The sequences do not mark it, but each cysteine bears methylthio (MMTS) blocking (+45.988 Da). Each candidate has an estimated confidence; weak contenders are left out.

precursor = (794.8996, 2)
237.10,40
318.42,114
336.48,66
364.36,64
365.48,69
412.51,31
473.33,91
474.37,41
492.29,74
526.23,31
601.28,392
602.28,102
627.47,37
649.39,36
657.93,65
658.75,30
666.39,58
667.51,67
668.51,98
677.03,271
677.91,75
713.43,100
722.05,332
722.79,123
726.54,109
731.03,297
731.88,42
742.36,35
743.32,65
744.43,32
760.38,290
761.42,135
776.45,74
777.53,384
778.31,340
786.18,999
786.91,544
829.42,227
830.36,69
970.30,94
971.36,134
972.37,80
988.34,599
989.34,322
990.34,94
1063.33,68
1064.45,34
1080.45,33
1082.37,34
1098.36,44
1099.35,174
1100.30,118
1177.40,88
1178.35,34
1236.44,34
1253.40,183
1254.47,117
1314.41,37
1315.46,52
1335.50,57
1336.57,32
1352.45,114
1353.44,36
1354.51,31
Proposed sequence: HVVHQPMPHNHQK
Match confidence: near certain
Elemental formula: C69H105N25O17S
Organism: Bemisia tabaci
Ion assignments: [(237.10, "b2"), (473.33, "b4"), (526.23, "y4"), (601.28, "b5"), (602.28, "b5 isotope"), (627.47, "y10 2+"), (677.03, "y11 2+"), (722.05, "b12 2+"), (726.54, "y12 2+"), (742.36, "y6-H2O"), (743.32, "y6-NH3"), (744.43, "y6-NH3 isotope"), (760.38, "y6"), (761.42, "y6 isotope"), (786.18, "prec-H2O 2+"), (829.42, "b7"), (830.36, "b7 isotope"), (971.36, "y8-NH3"), (972.37, "y8-NH3 isotope"), (988.34, "y8"), (989.34, "y8 isotope"), (1063.33, "b9"), (1064.45, "b9 isotope"), (1098.36, "y9-H2O"), (1099.35, "y9-NH3"), (1100.30, "y9-NH3 isotope"), (1177.40, "b10"), (1178.35, "b10 isotope"), (1236.44, "y10-NH3"), (1253.40, "y10"), (1254.47, "y10 isotope"), (1314.41, "b11"), (1335.50, "y11-NH3"), (1336.57, "y11-NH3 isotope"), (1352.45, "y11"), (1353.44, "y11 isotope")]

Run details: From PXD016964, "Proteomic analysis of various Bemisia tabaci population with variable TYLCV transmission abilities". Taxonomy: Bemisia tabaci. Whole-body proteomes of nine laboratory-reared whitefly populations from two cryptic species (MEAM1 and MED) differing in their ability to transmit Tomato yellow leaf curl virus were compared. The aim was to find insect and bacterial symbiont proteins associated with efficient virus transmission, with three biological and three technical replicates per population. Sample details: material: whole adult insects; medium: cotton seedlings. Protein cleavage by trypsin. These spectra were measured on LTQ Orbitrap Velos. Fragments were measured at unit resolution, so match them within 0.5 m/z.